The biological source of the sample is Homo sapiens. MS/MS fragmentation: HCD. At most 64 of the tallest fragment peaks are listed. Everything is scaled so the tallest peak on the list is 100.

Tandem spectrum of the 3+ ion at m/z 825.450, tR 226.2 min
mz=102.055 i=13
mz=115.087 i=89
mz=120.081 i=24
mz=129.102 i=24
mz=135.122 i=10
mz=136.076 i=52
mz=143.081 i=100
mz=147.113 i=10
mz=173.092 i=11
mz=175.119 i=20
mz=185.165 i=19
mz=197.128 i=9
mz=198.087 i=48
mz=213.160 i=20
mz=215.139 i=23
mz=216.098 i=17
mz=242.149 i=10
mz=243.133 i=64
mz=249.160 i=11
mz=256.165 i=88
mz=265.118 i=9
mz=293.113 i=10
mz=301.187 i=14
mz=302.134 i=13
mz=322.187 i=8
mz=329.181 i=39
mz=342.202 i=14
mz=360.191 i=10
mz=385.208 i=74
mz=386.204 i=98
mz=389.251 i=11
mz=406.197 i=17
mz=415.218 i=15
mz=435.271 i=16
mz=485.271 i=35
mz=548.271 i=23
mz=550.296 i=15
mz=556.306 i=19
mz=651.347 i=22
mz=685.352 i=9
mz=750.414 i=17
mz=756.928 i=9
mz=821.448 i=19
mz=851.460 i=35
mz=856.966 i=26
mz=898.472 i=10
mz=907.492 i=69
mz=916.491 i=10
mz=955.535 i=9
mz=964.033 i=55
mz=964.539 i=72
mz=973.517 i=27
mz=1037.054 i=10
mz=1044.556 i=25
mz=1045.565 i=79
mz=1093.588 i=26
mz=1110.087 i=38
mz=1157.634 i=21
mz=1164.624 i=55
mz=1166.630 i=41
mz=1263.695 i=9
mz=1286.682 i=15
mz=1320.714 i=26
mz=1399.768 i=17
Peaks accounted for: y1 = 147.113 | y3 = 389.251 | y8 = 916.491 | y9 = 973.517 | y10 = 1044.556 | y11 = 1157.634 | y12 = 1286.682 | y13 = 1399.768 | y14²⁺ = 756.928 | y15²⁺ = 821.448 | y16²⁺ = 856.966 | y17²⁺ = 907.492 | y18²⁺ = 964.033 | y19²⁺ = 1045.565 | y20²⁺ = 1110.087 | y21²⁺ = 1166.630 | b1 = 143.081 | b2 = 256.165 | b3 = 385.208 | b4 = 548.271 | y1-H2O = 129.102 | y19-NH3²⁺ = 1037.054 | a1 = 115.087 | int. TA = 173.092 | int. LT-H2O = 197.128 | int. LT = 215.139 | int. LAG = 242.149 | int. LE = 243.133 | int. EY-CO = 265.118 | int. EY = 293.113 | int. TAE = 302.134 | int. LEY = 406.197 | int. LTAE = 415.218 | imm. E = 102.055 | imm. Y = 136.076 | y18²⁺ M+1 = 964.539
Best match: [+43.0058]-VLEYLTAEILELAGNAARDNKK (confidence 99%)
Formula: C108H180N30O36; Share of listed intensity explained: 65%; Bond coverage: 16 of 21; Precursor neutral mass: 2473.328 Da; Stretches of unproven order: N15-D19, N20-K21